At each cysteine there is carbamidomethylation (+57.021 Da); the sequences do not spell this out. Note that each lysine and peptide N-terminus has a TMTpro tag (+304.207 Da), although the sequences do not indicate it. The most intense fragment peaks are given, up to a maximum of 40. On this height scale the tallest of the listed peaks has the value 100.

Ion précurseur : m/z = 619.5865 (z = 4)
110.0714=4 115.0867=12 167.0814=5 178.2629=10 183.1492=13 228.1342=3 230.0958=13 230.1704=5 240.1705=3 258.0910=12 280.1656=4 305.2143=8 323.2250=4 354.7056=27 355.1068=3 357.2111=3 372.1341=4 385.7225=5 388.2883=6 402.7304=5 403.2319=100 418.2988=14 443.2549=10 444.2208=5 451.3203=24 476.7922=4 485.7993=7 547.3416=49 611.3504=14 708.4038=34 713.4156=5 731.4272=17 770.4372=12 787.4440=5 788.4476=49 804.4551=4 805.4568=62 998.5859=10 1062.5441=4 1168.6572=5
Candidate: LEPSGPISTINPCPPCK [99%]
Formula: C96[13C]14H181N23[15N]4O32S2
Monoisotopic mass: 2474.3158 Da
Error: +0.4 ppm
Explained intensity: 81%
Order not fixed by the main ion series: P3-S4, P6-I7, S8-N11, P12-C13
Fragment matches: {"451.32": "y1+", "611.35": "y2+", "708.40": "y3+", "354.71": "y3++", "805.46": "y4+", "403.23": "y4++", "1062.54": "y6+", "418.30": "b1+", "547.34": "b2+", "731.43": "b4+", "788.45": "b5+", "998.59": "b7+", "787.44": "y4-H2O+", "713.42": "b4-H2O+", "770.44": "b5-H2O+", "1168.66": "b9-H2O+", "228.13": "internal IN", "230.10": "internal PC-CO", "258.09": "internal PC", "372.13": "internal NPC", "305.21": "intact tag"}

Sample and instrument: This one is from Mus musculus. Experimental condition: material: heart. Digestion protease: trypsin. For these measurements the instrument was Orbitrap Fusion Lumos and fragmentation was done by HCD.